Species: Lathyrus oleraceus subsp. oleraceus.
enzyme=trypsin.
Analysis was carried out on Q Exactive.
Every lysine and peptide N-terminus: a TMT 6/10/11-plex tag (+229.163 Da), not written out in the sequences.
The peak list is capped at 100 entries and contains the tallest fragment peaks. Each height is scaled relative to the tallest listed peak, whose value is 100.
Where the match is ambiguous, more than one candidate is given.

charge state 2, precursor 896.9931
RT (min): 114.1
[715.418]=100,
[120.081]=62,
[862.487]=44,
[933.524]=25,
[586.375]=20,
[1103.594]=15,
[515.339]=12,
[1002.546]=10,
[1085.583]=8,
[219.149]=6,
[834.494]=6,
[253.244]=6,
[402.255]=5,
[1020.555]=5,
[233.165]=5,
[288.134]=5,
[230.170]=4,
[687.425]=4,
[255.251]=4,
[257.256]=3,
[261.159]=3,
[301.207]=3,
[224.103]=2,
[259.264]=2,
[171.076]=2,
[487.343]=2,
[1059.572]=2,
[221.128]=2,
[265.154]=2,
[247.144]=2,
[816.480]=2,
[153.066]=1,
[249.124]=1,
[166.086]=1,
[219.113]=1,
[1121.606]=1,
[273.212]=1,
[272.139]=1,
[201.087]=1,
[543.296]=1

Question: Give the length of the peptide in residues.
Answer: 14 residues.

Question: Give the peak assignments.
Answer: 166.086 is y1, 265.154 is y2, 301.207 is b1, 402.255 is b2, 515.339 is b3, 586.375 is b4, 715.418 is b5, 862.487 is b6, 933.524 is b7, 1020.555 is b8, 1121.606 is b9, 247.144 is y2-H2O, 1002.546 is b8-H2O, 1103.594 is b9-H2O, 273.212 is a1, 487.343 is a3, 687.425 is a5, 834.494 is a6, 201.087 is internal-AE, 219.113 is internal-FA, 221.128 is internal-TF-CO, 233.165 is internal-FI-CO, 249.124 is internal-TF, 261.159 is internal-FI, 120.081 is imm. F, 230.170 is whole tag

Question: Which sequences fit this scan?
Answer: {"ATLAEFASTFIFVF": 0.99}